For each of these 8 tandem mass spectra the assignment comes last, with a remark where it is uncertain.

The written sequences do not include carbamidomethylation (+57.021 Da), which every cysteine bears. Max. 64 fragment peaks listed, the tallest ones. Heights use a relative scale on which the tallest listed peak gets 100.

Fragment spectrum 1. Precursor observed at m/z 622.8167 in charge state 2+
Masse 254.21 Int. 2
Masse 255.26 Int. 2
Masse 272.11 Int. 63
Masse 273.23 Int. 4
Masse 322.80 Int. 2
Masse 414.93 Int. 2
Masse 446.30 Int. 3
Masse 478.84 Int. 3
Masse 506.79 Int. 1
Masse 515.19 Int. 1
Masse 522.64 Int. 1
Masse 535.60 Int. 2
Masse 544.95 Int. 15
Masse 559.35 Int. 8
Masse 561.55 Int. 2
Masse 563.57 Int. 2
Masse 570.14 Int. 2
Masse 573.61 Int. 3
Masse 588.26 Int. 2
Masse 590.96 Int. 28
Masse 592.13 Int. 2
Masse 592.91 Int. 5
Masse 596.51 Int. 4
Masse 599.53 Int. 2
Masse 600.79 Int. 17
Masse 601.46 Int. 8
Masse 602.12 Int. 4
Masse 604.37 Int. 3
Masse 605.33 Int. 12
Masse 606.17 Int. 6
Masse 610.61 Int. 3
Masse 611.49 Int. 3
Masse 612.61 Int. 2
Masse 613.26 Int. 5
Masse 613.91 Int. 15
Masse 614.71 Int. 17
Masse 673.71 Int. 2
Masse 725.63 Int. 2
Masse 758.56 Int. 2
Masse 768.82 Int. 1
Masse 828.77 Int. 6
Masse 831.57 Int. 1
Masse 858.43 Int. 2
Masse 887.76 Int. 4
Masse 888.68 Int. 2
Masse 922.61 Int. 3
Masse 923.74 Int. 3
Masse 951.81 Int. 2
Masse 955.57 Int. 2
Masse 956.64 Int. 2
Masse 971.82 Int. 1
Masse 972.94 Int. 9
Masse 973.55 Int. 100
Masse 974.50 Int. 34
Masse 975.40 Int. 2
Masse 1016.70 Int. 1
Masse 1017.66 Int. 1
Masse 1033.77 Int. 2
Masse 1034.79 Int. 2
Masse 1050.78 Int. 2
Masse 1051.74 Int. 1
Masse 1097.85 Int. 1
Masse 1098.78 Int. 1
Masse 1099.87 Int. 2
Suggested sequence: no confident match

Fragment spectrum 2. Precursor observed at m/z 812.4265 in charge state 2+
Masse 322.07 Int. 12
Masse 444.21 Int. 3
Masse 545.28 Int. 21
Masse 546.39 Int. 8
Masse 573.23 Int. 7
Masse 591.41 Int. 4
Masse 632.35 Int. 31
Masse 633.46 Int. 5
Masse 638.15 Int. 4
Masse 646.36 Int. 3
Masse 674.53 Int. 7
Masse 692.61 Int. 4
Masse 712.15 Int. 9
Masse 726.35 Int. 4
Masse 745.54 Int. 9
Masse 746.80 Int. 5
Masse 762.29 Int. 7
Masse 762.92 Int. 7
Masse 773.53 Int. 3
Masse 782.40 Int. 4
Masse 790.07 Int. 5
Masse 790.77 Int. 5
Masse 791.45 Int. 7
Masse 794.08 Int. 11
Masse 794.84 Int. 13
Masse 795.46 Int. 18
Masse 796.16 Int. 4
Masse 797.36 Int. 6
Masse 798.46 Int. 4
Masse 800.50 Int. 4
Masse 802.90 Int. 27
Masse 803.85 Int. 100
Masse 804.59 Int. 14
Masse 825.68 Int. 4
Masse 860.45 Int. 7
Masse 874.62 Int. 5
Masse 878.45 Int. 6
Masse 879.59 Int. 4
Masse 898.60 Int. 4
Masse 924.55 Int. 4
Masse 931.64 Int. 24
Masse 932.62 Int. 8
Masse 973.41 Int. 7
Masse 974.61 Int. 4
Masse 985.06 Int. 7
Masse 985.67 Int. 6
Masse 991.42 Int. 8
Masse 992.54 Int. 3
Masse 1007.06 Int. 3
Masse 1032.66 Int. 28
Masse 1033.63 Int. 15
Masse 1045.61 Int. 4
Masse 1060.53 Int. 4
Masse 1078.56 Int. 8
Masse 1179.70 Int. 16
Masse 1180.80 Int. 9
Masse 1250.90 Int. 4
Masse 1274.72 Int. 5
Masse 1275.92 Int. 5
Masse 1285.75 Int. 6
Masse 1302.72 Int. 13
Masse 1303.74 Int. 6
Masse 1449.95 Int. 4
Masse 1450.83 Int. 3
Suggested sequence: unknown

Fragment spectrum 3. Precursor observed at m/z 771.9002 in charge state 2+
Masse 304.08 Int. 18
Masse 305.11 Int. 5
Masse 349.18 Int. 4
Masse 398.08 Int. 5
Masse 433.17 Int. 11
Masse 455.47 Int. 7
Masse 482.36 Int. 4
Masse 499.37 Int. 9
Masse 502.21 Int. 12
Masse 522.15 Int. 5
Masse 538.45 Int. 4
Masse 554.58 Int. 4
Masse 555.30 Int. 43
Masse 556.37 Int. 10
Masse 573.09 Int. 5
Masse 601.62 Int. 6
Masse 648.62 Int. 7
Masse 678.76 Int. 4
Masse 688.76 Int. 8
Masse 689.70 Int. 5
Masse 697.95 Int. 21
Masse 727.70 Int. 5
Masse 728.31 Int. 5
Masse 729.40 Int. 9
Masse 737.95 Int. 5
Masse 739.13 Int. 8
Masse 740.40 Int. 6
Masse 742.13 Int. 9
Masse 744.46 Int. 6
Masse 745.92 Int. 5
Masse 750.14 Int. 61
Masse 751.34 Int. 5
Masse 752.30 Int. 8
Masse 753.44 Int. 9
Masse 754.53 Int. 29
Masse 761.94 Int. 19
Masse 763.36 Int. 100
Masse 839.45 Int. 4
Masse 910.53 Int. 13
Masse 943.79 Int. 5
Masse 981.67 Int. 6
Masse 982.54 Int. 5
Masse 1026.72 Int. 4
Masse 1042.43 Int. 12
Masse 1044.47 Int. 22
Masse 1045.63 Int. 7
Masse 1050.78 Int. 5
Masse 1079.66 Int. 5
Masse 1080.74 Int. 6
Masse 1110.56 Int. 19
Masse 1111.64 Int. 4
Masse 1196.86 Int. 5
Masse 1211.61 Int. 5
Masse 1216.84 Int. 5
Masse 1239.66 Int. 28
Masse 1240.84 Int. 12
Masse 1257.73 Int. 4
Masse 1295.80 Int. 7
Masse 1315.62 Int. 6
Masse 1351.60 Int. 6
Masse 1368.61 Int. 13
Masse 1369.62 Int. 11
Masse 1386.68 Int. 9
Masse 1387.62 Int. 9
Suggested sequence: [+42.0106]-IRNEKGEIEQER
Match confidence: near certain
Peak labels: 304.08: y(2), 1387.62: y(11), 555.30: b(4), 740.40: b(6), 1239.66: b(10), 1368.61: b(11), 1351.60: b(11)-NH3, 1211.61: a(10), 556.37: b(4) isotope, 1240.84: b(10) isotope

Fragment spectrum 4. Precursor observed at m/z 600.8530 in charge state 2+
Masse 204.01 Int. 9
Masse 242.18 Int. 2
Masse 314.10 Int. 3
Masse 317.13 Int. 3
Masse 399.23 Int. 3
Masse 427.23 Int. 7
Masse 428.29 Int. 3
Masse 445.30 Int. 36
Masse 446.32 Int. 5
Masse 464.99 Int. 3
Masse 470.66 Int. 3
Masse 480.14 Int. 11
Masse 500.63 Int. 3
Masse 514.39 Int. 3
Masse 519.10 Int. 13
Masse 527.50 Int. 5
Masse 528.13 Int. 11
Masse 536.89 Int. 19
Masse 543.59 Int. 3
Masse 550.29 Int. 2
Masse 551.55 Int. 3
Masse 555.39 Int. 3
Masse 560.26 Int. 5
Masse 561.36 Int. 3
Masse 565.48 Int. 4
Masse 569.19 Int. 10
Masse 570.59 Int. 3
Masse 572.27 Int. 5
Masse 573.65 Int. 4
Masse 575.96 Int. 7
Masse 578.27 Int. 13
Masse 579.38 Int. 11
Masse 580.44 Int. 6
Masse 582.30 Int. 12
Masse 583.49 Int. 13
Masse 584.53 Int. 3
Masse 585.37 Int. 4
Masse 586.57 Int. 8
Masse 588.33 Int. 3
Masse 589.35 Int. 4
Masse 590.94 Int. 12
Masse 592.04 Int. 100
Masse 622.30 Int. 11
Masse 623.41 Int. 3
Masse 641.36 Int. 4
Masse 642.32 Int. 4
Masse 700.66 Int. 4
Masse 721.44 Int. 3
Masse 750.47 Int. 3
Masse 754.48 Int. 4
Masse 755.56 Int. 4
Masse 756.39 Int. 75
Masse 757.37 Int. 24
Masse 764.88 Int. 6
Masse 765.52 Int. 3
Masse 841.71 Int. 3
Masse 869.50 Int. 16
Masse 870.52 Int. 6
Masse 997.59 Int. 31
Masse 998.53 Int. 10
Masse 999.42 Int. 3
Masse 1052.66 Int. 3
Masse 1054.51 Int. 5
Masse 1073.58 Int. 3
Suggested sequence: unknown

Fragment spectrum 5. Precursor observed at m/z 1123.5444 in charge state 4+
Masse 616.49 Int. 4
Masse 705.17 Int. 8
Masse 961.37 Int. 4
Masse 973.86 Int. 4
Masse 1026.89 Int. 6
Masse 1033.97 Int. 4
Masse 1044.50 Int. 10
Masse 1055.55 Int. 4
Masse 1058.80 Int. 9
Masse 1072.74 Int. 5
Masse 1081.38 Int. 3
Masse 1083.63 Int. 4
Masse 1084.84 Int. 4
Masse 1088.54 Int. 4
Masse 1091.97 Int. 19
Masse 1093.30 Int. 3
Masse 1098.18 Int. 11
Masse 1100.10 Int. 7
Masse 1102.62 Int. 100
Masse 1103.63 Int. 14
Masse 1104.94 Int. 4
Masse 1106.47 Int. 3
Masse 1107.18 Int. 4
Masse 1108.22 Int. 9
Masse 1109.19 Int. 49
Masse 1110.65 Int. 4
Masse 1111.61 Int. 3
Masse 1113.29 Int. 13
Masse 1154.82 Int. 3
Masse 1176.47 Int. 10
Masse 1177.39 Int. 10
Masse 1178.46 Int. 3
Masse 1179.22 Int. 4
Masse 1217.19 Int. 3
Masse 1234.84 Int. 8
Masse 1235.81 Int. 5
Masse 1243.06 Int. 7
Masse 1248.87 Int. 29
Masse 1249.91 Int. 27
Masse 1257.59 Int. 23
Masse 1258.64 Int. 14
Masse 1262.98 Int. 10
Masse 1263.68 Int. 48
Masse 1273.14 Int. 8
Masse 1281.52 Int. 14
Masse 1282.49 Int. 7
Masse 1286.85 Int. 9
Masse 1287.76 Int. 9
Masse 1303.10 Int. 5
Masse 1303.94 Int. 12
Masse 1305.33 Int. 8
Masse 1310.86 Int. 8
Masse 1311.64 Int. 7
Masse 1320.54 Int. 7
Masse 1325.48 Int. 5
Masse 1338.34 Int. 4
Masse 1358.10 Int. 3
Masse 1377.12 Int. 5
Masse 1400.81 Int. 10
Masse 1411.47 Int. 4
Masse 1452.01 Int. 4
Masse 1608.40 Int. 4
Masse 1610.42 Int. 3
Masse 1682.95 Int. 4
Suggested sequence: unidentified

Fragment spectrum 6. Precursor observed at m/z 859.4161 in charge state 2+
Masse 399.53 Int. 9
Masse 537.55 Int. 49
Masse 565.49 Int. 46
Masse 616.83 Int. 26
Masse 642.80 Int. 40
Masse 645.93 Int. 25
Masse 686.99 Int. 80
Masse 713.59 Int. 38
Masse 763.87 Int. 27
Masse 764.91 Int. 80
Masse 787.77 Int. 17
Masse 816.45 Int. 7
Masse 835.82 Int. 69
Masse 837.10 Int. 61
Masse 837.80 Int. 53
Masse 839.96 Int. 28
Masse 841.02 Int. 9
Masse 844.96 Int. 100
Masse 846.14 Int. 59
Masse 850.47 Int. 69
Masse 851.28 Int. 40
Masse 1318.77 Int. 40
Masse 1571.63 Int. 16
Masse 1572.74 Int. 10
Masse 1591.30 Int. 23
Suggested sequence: unassigned

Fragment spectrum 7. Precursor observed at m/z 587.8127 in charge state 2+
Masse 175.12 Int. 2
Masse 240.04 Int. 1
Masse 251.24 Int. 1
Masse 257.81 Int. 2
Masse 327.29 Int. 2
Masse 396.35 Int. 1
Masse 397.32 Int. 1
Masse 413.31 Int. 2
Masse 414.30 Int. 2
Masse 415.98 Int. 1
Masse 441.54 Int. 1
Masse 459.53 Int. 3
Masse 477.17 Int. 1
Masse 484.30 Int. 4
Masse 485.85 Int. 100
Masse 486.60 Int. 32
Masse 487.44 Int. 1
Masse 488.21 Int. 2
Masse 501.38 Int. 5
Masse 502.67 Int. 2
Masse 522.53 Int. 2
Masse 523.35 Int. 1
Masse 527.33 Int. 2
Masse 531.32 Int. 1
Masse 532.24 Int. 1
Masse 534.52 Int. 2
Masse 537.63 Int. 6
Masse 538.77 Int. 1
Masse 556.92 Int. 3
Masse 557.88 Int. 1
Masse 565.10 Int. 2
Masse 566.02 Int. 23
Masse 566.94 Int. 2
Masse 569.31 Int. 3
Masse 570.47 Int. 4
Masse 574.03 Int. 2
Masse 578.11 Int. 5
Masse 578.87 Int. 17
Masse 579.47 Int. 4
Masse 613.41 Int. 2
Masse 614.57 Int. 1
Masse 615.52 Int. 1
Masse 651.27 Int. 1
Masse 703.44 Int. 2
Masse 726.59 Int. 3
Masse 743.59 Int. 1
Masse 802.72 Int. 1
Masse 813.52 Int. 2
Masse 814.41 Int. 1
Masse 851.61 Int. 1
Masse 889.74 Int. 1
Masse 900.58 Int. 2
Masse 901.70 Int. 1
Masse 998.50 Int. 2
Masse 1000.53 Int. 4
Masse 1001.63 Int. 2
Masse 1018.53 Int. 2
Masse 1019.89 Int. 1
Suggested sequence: [+42.0106]-RSLSEGAKER
Match confidence: very likely
Peak labels: 175.12: y(1), 1000.53: b(9), 414.30: y(3)-H2O, 578.87: precursor-H2O(2+), 1001.63: b(9) isotope

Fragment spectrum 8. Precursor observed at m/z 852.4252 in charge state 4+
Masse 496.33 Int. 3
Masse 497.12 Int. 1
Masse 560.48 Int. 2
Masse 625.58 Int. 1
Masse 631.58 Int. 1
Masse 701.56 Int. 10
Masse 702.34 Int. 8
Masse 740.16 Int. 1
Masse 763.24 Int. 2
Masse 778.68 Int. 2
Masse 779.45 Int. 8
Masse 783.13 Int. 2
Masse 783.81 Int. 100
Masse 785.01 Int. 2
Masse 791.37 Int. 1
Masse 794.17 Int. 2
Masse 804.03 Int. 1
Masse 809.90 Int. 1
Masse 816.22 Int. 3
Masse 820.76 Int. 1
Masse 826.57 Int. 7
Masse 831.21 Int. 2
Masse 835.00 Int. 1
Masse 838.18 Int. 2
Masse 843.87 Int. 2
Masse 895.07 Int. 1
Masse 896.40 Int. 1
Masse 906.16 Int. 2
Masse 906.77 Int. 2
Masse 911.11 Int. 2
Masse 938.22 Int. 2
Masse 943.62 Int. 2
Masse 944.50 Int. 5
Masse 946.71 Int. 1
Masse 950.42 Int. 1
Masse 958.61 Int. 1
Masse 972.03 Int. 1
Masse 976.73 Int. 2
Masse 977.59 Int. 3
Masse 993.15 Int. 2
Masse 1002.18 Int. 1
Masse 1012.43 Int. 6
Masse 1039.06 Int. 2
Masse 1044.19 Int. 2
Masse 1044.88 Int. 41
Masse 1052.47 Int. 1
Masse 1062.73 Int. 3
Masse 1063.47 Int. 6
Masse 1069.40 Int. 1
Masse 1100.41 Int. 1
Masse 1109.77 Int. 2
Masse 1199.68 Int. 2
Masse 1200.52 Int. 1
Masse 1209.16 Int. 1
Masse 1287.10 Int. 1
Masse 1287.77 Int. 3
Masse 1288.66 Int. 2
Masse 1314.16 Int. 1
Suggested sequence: EFPGFLENQKDPLAVDKIMKDLDQCRDGK
Match confidence: near certain
Peak labels: 496.33: y(8)(2+), 701.56: y(18)(3+)

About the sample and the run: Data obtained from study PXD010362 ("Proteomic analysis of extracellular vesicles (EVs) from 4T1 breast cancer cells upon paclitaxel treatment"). Sample from Mus musculus. Instrument: LTQ Orbitrap Elite. Fragment tolerance: 0.5 m/z.